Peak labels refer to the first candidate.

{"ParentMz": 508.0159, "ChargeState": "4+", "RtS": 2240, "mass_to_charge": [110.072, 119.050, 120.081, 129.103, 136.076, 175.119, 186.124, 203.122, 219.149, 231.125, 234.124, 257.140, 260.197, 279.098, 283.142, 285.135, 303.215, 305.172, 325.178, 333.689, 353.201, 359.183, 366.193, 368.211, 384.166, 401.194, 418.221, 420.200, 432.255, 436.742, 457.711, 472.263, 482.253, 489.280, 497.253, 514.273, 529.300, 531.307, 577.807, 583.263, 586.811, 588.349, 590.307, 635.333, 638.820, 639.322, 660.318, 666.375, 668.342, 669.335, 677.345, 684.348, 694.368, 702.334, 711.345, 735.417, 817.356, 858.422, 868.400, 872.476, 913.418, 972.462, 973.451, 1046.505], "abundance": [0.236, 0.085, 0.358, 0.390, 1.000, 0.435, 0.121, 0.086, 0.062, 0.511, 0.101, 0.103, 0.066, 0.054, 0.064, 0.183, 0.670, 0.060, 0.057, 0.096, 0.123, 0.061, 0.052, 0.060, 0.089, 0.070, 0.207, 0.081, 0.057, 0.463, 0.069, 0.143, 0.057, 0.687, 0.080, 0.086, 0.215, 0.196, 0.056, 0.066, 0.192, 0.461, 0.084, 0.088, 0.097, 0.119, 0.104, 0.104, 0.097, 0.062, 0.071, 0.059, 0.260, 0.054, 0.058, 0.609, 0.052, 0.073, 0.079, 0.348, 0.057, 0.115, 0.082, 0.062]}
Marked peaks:
110.072: imm H
120.081: imm F
136.076: imm Y
175.119: y1
186.124: int. GK
234.124: a2
257.140: int. HF-CO
279.098: int. YD
285.135: int. HF
303.215: y2
353.201: y9³⁺
368.211: y6²⁺
401.194: b3-NH3
418.221: b3
432.255: y3
436.742: y7²⁺
489.280: y4
529.300: y9²⁺
531.307: b4
577.807: y10-H2O²⁺
586.811: y10²⁺
588.349: y5
638.820: b10-H2O²⁺
639.322: b10-H2O²⁺+i
666.375: a5
668.342: y11²⁺
677.345: b5-NH3
694.368: b5
735.417: y6
872.476: y7
972.462: b7
Peptide call: NFRLYYDGKHFVGEKR [0.99]
Elemental formula: C94H137N27O24 | Error: +0.7 ppm | Matched intensity: 71% | Cleavages seen: 12 of 15 | From protein: N-chimaerin (CHN1, P15882) | Residues: 94-109

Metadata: The sample was obtained from Homo sapiens. Proteolysis was carried out with trypsin. Fragmentation: HCD.